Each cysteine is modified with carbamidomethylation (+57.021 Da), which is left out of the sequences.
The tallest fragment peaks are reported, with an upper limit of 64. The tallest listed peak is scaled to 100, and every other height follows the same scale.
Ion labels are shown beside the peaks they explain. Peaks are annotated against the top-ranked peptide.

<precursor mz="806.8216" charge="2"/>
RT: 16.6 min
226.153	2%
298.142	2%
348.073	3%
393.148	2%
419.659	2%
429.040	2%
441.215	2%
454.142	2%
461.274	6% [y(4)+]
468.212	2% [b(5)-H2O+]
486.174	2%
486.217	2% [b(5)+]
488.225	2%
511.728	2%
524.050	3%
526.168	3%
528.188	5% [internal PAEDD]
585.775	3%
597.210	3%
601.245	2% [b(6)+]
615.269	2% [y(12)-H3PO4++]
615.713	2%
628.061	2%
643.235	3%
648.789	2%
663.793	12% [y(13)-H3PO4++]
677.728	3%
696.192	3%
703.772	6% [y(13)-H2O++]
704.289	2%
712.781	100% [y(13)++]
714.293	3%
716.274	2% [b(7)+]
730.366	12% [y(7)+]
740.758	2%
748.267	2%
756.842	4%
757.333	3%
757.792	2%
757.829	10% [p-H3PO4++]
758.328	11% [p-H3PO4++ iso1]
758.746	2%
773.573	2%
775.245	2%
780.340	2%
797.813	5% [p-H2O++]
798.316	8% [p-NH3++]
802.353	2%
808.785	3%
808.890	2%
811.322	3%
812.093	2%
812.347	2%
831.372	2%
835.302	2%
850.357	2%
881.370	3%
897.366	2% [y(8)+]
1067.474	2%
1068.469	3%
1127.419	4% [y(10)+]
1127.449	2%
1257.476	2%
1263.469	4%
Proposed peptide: STPAEDDS[Phospho]PGDSQVK, 99%
Modifications: phosphorylation on S8
Calculated mass: 1611.6301 Da
Mass error: -0.9 ppm
Explained intensity: 64%
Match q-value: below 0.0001
Taxon: Homo sapiens
Observed mass: 1611.629 Da
Residues the ladder does not order: S1-T2, P3-E5, P9-D11, S12-K15

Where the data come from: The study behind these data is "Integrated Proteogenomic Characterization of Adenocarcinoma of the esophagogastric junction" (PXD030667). The sample derives from Homo sapiens. Cleavage enzyme: trypsin. Recorded on autoflex.